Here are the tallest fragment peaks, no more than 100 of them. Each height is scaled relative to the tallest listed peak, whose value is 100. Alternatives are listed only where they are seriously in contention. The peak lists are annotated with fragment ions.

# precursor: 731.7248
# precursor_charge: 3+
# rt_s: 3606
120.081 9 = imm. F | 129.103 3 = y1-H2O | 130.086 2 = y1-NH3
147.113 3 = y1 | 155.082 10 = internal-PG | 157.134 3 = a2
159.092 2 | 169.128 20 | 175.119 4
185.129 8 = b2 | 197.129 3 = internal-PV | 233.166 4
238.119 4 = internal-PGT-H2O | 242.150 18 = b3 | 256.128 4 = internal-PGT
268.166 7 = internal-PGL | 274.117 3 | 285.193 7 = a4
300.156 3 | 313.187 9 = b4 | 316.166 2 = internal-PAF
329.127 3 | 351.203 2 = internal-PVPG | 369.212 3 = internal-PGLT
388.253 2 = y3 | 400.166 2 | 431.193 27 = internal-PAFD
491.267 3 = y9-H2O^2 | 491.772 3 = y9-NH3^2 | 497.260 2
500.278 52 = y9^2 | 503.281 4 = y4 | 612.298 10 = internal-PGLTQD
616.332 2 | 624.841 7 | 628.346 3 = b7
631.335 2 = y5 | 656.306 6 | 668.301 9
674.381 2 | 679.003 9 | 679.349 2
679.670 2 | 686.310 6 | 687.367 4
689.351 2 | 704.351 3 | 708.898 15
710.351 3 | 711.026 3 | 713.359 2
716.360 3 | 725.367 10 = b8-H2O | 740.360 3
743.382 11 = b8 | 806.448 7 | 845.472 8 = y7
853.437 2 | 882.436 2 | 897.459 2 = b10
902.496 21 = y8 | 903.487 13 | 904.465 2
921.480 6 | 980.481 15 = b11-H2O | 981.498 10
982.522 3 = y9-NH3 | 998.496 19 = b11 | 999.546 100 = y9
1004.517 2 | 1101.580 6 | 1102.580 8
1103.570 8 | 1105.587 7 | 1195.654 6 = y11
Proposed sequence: LAGAPAFDPGTPVPGLTQDQLK (99%)
Modified residues: none
Chemical formula: C99H157N25O31
Calculated monoisotopic mass: 2192.1477 Da
Error: +2.2 ppm
Explained intensity: 67%
Bond coverage: 14 of 21
Protein match: Hypothetical transglycolase (BruAb1_1443, Q57C61)
Residues: 338-359
Observed mass: 2192.153 Da
Residues whose order the peaks leave open: L1-A2, P5-F7, P9-G10, P12-V13, L16-T17, Q20-L21

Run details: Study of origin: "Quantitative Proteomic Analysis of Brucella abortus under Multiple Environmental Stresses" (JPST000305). The origin of the sample is Brucella abortus. Digestion protease: trypsin. Note that the instrument was Q Exactive.